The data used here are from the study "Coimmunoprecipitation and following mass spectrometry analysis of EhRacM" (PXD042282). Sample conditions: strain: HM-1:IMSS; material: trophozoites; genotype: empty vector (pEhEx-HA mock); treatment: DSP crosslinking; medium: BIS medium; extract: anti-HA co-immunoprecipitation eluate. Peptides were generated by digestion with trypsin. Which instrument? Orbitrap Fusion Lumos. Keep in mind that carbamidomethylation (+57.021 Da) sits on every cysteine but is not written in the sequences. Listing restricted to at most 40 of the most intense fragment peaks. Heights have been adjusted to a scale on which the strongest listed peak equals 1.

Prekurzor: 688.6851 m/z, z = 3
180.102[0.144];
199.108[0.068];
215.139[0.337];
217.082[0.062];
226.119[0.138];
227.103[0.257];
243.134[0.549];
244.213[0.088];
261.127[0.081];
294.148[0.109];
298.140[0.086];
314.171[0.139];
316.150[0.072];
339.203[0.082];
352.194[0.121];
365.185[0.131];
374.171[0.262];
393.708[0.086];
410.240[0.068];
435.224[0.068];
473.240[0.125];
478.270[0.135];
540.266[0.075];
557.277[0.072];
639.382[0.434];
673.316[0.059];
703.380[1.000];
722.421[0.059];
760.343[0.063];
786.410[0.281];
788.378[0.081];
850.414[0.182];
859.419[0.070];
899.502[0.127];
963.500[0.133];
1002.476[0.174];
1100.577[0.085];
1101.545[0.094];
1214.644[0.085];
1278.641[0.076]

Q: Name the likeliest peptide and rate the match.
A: IEAPEFVTDVLM(+15.99)PQLAM(+15.99)K - 99%

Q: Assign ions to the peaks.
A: 294.148 (y2); 365.185 (y3); 478.270 (y4); 703.380 (y6); 352.194 (y6 2+); 850.414 (y7); 963.500 (y8); 1278.641 (y11); 243.134 (b2); 314.171 (b3); 540.266 (b5); 786.410 (b7); 1002.476 (b9); 1101.545 (b10); 639.382 (y6-CH4SO); 899.502 (y8-CH4SO); 1214.644 (y11-CH4SO); 215.139 (a2); 199.108 (internal PE-CO); 217.082 (internal TD); 226.119 (internal PQ); 227.103 (internal PE); 261.127 (internal LM(+15.99)); 298.140 (internal EAP); 316.150 (internal VTD); 339.203 (internal PQL); 374.171 (internal PEF); 410.240 (internal PQLA); 473.240 (internal PEFV); 557.277 (internal PQLAM(+15.99))

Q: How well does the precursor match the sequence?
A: The theoretical value, m/z 688.6846, yields a relative error of +0.8 ppm.